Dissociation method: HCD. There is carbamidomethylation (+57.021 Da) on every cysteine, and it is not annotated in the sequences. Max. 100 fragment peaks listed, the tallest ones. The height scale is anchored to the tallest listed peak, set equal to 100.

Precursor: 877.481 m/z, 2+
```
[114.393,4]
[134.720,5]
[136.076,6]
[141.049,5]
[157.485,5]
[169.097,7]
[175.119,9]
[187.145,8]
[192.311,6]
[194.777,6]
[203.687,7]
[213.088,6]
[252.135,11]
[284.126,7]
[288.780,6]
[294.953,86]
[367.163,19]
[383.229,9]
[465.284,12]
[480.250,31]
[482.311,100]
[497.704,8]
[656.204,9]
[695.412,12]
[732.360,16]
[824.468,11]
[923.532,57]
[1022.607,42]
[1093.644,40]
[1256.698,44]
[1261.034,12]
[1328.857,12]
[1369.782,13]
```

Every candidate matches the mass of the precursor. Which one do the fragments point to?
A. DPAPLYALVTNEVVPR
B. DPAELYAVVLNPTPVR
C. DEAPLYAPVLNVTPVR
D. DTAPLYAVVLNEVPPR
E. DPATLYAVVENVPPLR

Answer: E (DPATLYAVVENVPPLR).

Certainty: 99%
Annotation:
| m/z | ion |
|---|---|
| 136.076 | imm. Y |
| 169.097 | internal-PA |
| 175.119 | y1 |
| 213.088 | b2 |
| 284.126 | b3 |
| 367.163 | b4-H2O |
| 383.229 | internal-PATL |
| 465.284 | y4-NH3 |
| 480.250 | b5-H2O |
| 482.311 | y4 |
| 732.360 | b7 |
| 824.468 | y7 |
| 923.532 | y8 |
| 1022.607 | y9 |
| 1093.644 | y10 |
| 1256.698 | y11 |
| 1369.782 | y12 |